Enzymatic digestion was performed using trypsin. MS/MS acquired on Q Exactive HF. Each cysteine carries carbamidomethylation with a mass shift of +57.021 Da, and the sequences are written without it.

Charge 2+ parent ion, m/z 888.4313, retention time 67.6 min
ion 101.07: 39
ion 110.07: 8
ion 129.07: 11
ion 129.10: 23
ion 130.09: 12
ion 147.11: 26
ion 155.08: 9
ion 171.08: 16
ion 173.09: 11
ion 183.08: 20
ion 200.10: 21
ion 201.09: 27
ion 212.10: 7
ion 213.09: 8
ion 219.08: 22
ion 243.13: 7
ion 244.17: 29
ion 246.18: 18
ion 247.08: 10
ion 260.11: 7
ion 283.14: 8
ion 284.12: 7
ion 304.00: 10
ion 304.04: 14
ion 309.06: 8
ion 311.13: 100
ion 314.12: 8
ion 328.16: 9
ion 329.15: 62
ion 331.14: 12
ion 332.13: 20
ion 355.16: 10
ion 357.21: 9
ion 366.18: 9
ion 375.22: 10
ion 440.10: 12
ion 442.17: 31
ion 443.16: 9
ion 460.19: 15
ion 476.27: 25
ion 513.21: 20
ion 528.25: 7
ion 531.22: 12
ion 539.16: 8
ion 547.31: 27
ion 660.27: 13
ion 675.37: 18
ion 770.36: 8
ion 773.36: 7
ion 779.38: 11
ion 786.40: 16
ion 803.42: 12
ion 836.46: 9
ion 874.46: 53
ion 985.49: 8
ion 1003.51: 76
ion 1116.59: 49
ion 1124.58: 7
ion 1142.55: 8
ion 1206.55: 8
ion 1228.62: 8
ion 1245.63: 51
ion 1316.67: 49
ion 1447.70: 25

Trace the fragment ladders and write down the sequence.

The precursor has m/z 888.4313 and charge 2+, which gives a neutral mass of 1774.848 Da.

y series, C-terminal end first, starting from the mass of water plus a proton (19.018):
y1 147.11: +128.09 = K
y2 246.18: +99.07 = V
y3 375.22: +129.04 = E
y4 476.27: +101.05 = T
y5 547.31: +71.04 = A
y6 675.37: +128.06 = Q
y7 803.42: +128.05 = Q
y8 874.46: +71.04 = A
y9 1003.51: +129.05 = E
y10 1116.59: +113.08 = L/I
y11 1245.63: +129.04 = E
y12 1316.67: +71.04 = A
y13 1447.70: +131.03 = M
Whole peptide (MH+) minus the last y ion: 328.16 = a gap, left open

From a start of one proton (1.007), the b ions read from the N-terminal end:
b2 201.09: +200.08 = perhaps A + E (order unknown)
b3 329.15: +128.06 = Q
b4 460.19: +131.04 = M
b5 531.22: +71.03 = A
b6 660.27: +129.05 = E
b7 773.36: +113.09 = L/I

These steps get as far as (200.08 Da)QMAELEAQQATEVK, leaving the gaps open. Read L as L or I.

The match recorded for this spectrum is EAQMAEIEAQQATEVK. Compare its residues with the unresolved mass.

EA accounts for the 200.08 gap (calc. 200.080).
The whole peptide comes to 1774.841 Da, against 1774.848 measured.

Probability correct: 99%
What each peak is: {"imm. Q": 101.07, "y1-H2O": 129.10, "y1-NH3": 130.09, "y1": 147.11, "a2": 173.09, "b2-H2O": 183.08, "internal AQ": 200.10, "b2": 201.09, "internal EI": 243.13, "y2": 246.18, "internal QM": 260.11, "b3-H2O": 311.13, "internal MAE-H2O": 314.12, "internal AQQ": 328.16, "b3": 329.15, "internal AQM": 331.14, "internal MAE": 332.13, "y3-H2O": 357.21, "y3": 375.22, "b4-H2O": 442.17, "b4-NH3": 443.16, "b4": 460.19, "y4": 476.27, "b5-H2O": 513.21, "b5": 531.22, "y5": 547.31, "b6": 660.27, "y6": 675.37, "b7": 773.36, "y14-H2O 2+": 779.38, "y7-NH3": 786.40, "y7": 803.42, "y8": 874.46, "y9-H2O": 985.49, "y9": 1003.51, "y10": 1116.59, "y11": 1245.63, "y12": 1316.67, "y13": 1447.70}